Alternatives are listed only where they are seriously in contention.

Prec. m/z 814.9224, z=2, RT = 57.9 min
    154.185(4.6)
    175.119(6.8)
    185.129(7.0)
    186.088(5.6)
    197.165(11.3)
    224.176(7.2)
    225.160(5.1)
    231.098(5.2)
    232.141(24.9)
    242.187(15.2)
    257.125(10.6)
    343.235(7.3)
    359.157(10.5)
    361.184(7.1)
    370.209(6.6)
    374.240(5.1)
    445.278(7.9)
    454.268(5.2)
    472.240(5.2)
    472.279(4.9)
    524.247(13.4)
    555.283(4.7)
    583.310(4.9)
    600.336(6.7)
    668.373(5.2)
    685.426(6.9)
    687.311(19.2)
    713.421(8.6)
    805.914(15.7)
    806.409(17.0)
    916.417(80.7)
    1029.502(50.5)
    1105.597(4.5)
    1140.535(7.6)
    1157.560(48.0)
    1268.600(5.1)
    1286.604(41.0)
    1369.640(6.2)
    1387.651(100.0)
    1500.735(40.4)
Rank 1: KLTEQITQYYEGR, 99%
Modified residues: none; Error: +5.9 ppm; Matched intensity: 89%; Bonds covered: 11 of 12; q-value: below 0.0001; Measured neutral mass: 1627.830 Da; Stretches of unproven order: T7-Q8
Peak annotations:
175.119 y1
224.176 b2-H2O
225.160 b2-NH3
231.098 internal-TE
232.141 y2
242.187 b2
343.235 b3
359.157 internal-TEQ
361.184 y3
454.268 b4-H2O
472.240 internal-LTEQ
472.279 b4
524.247 y4
583.310 b5-NH3
600.336 b5
685.426 a6
687.311 y5
713.421 b6
805.914 parent-H2O^2+
806.409 parent-NH3^2+
916.417 y7
1029.502 y8
1105.597 b9
1140.535 y9-NH3
1157.560 y9
1268.600 y10-H2O
1286.604 y10
1369.640 y11-H2O
1387.651 y11
1500.735 y12

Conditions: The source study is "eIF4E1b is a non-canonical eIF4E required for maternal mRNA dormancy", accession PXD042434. The sample material stems from Danio rerio. Digestion enzyme: trypsin. Fragmentation mode: HCD.